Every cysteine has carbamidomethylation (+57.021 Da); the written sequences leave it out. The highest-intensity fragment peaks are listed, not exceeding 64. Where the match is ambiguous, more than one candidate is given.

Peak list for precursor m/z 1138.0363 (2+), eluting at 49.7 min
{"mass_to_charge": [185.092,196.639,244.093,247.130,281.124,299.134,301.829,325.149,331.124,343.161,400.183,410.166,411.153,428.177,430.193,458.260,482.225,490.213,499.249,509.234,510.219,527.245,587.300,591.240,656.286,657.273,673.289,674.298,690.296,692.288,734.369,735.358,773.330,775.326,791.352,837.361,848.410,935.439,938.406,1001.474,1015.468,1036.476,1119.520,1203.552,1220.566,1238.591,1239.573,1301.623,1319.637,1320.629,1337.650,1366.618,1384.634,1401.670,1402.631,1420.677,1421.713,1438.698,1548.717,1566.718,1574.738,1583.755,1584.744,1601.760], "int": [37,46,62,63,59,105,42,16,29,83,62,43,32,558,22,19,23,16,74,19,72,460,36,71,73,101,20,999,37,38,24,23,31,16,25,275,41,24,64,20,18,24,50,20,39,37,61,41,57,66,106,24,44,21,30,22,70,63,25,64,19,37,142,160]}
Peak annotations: 247.130 (y2 +VE), 490.213 (y4 +NE), 674.298 (y6 +PS), 837.361 (y7 +Y), 938.406 (y8 +T), 1239.573 (y11 +TTV), 458.260 (b4), 587.300 (b5 +E), 734.369 (b6 +F), 848.410 (b7 +N), 935.439 (b8 +S), 1036.476 (b9 +T), 1238.591 (b11 +TT), 1337.650 (b12 +V), 1438.698 (b13 +T), 1601.760 (b14 +Y), 656.286 (y6-H2O), 657.273 (y6-NH3), 1119.520 (b10-H2O), 1220.566 (b11-H2O), 1319.637 (b12-H2O), 1320.629 (b12-NH3), 1420.677 (b13-H2O), 1583.755 (b14-H2O), 1584.744 (b14-NH3), 185.092 (internal PS), 244.093 (internal NE), 281.124 (internal PSN-H2O), 299.134 (internal PSN), 325.149 (internal NEV-H2O), 331.124 (internal SNE), 343.161 (internal NEV), 428.177 (internal PSNE), 430.193 (internal SNEV), 527.245 (internal PSNEV)
Proposed peptide: SIKEEFNSTTTVTYPSNEVE
Assignment confidence: 99%
Close rivals: none close
Mods: none
Mass error: +1.8 ppm
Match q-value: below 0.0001
Source protein: Multifunctional fusion protein (SMACR_02805, A0A8S9A1V2)
Protein positions: 579-598
Organism: Sordaria macrospora
Neutral mass: 2274.058 Da

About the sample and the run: The specimen is from Sordaria macrospora. Proteogenomics study refining the genome annotation of the model fungus Sordaria macrospora by combining database searches, six-frame translation and de novo peptide sequencing. Wild-type mycelium was grown in different media (BMM, CM, SWG) and for different times (2 to 7 days) to cover developmental and physiological states, including detection of A-to-I RNA editing events. Recorded for this sample: strain: R19027 (wild type); genotype: wild type; genome: PRJNA391581; material: mycelium; time: 7 days; medium: BMM liquid medium; method: trypsin digestion, pH 8. enzyme=trypsin.